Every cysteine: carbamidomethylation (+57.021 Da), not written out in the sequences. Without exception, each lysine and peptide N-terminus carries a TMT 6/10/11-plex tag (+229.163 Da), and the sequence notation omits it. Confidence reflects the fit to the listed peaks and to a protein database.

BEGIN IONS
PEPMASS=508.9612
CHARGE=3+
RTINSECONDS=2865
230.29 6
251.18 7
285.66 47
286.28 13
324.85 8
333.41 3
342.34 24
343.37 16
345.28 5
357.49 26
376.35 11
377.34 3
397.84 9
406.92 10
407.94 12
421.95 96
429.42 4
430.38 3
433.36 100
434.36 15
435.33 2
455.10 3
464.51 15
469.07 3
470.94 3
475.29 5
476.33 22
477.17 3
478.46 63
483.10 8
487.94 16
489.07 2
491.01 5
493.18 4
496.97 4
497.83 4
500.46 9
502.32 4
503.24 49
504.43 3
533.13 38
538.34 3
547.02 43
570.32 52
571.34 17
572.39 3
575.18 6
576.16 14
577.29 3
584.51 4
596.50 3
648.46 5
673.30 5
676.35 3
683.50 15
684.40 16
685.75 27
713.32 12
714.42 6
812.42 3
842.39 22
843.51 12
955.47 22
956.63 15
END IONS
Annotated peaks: 376.35 y1 +K, 433.36 y2 +G, 570.32 y3 +H, 285.66 y3(2+), 683.50 y4 +L, 342.34 y4(2+), 812.42 y5 +E, 406.92 y5(2+), 475.29 y6(2+) +H, 576.16 b3 +AQF, 713.32 b4 +H, 357.49 b4(2+), 842.39 b5 +E, 421.95 b5(2+), 955.47 b6 +L, 478.46 b6(2+), 547.02 b7(2+) +H, 575.18 b8(2+) +G, 397.84 y5-H2O(2+), 503.24 p-H2O(3+), 377.34 y1+i, 434.36 y2+i, 571.34 y3+i, 577.29 b3+i, 714.42 b4+i, 843.51 b5+i, 956.63 b6+i
Sequences that fit: {"AQFHELHGK": "99%"}
Mods: only the fixed ones; Formula: C64[13C]8H111N17[15N]2O17; Precursor error: +0.2 ppm; Intensity explained: 71%; Cleavages seen: 6 of 8; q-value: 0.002; From protein: Uncharacterized protein (PAPYR_6440, A0ABQ8UF94); Organism: Paratrimastix pyriformis; Cleavage: one end was not made by the enzyme

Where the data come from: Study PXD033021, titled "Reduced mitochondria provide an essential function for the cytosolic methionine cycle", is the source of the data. Material from Paratrimastix pyriformis was analysed. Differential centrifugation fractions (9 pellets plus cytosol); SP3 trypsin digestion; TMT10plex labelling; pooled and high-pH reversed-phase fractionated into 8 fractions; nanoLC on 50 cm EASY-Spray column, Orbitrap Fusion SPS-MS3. Digestion was done with trypsin. Mass spectrometer: Orbitrap Fusion. Fragmentation method: CID. The fragment scans are low resolution (about ±0.5 m/z).